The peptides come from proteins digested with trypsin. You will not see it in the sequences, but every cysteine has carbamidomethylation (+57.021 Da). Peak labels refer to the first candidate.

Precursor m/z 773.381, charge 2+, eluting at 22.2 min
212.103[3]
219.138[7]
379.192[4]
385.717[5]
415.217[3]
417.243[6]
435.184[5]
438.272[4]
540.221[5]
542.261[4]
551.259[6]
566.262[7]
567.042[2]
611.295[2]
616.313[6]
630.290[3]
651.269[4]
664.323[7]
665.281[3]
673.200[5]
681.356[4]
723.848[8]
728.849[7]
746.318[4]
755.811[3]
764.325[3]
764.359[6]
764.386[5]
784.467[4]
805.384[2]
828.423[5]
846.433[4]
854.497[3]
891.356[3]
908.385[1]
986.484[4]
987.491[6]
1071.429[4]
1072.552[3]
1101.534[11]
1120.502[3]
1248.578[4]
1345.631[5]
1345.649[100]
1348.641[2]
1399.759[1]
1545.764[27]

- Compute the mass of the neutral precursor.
  The calculation (m/z − 1.00728) × 2 returns 1544.747 Da.

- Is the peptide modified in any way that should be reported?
  No, there is none to report.

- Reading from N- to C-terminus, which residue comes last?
  Lysine, K.

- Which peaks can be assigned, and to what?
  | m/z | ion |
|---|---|
| 438.27 | y3 +YKK |
| 681.36 | y5 +QD |
| 828.42 | y6 +F |
| 986.48 | y8 +GT |
| 1101.53 | y9 +D |
| 551.26 | y9++ |
| 1248.58 | y10 +F |
| 1345.65 | y11 +P |
| 723.85 | y12++ +T |
| 664.32 | y5-NH3 |
| 542.26 | b5-H2O |
| 764.39 | precursor-H2O++ |
| 1545.76 | precursor |

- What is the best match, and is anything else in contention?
  VTPFDGTFQDYKK, high

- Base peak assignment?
  At m/z 1345.649 the ion is y11, which denotes the last 11 residues (PFDGTFQDYKK), charge 1+.

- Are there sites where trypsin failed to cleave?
  Yes; the enzyme missed 1, after K12.

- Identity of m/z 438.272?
  m/z 438.272, ion y3, the last 3 residues (YKK), charge 1+.

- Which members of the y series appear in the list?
  y3, y5, y6, y8, y9, y10, y11 and y12.